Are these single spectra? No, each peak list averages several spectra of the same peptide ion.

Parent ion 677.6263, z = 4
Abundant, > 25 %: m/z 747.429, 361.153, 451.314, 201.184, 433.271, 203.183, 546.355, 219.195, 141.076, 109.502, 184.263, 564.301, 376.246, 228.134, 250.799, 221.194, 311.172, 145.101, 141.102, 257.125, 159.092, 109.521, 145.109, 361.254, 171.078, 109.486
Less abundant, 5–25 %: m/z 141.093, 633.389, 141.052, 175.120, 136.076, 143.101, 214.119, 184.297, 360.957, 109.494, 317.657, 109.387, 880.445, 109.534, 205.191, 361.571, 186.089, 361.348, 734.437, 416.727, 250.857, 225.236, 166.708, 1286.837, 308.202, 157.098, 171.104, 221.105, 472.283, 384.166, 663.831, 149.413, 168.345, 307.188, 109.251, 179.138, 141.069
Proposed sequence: (itraq8)-AGISNLTGVQGAVNIQGEDQK(itraq8)
Estimated confidence: probable, 90%
Modifications: an iTRAQ 8-plex tag on the N-terminus and an iTRAQ 8-plex tag on K21
Chemical formula: C101[13C]14H195N33[15N]2O39
Matched intensity: 25%
Organism: Arabidopsis thaliana
Fragment annotation: 228.134 is internal GAV; 257.125 is internal QGA; 376.246 is b1; 433.271 is b2; 451.314 is y1; 546.355 is b3; 633.389 is b4; 747.429 is b5; 880.445 is y5

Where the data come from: The biological material was derived from Arabidopsis thaliana. Tandem mass spectra were obtained by HCD.